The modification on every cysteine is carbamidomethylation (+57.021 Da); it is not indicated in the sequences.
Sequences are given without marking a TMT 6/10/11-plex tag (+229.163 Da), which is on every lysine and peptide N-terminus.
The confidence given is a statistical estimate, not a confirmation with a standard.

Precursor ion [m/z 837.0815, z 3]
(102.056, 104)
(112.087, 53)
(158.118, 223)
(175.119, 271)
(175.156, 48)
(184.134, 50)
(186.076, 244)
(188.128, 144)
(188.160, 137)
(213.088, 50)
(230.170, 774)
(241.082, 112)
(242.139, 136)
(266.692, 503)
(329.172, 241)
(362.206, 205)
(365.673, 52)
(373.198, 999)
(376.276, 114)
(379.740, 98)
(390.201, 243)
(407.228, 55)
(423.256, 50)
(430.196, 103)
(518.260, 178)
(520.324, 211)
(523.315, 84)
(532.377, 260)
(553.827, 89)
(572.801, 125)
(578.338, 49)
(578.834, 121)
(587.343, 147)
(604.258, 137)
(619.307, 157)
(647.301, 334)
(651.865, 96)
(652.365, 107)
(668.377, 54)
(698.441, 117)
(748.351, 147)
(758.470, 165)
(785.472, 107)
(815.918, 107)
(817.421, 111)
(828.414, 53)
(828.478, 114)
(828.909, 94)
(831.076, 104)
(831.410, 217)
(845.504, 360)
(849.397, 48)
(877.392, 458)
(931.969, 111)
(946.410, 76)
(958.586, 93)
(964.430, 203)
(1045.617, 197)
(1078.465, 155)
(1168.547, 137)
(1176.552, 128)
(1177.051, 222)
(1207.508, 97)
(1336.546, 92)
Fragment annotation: 175.119 is y1, 532.377 is y2, 266.692 is y2(2+), 758.470 is y4, 379.740 is y4(2+), 845.504 is y5, 423.256 is y5(2+), 958.586 is y6, 1045.617 is y7, 523.315 is y7(2+), 587.343 is y8(2+), 651.865 is y9(2+), 931.969 is y14(2+), 390.201 is b1, 518.260 is b2, 647.301 is b3, 748.351 is b4, 877.392 is b5, 964.430 is b6, 1078.465 is b7, 1207.508 is b8, 1336.546 is b9, 828.478 is y5-17, 578.338 is y8-18(2+), 578.834 is y8-17(2+), 946.410 is b6-18, 362.206 is a1, 619.307 is a3, 849.397 is a5, 831.076 is parent-18(3+), 831.410 is parent-17(3+), 102.056 is imm(E), 112.087 is imm(R-17), 230.170 is intact tag, 652.365 is y9(2+) iso1
Best match: CQETESNEEQSISPEKR 0.99
Error: +2.3 ppm
Explained intensity: 60%
Backbone bonds with an ion: 15 of 16
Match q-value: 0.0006
Species: Mus musculus
Precursor neutral mass: 2508.223 Da
Residues whose order the peaks leave open: P14-E15

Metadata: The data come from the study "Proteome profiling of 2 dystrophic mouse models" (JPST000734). This sample is of Mus musculus origin. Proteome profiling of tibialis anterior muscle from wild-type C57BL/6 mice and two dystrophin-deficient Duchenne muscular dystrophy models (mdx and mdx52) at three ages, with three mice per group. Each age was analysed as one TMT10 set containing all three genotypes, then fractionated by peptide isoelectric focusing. Sample details: strain: C57BL/6 background; material: tibialis anterior muscle; health: mixed: healthy and Duchenne muscular dystrophy models; time: 16 weeks of age; multiplexed genotypes: wild type, mdx, mdx52 (3 mice each); fraction: IEF fraction 39. The protein sample was treated with trypsin for digestion. Spectra from Q Exactive, fragmentation method HCD.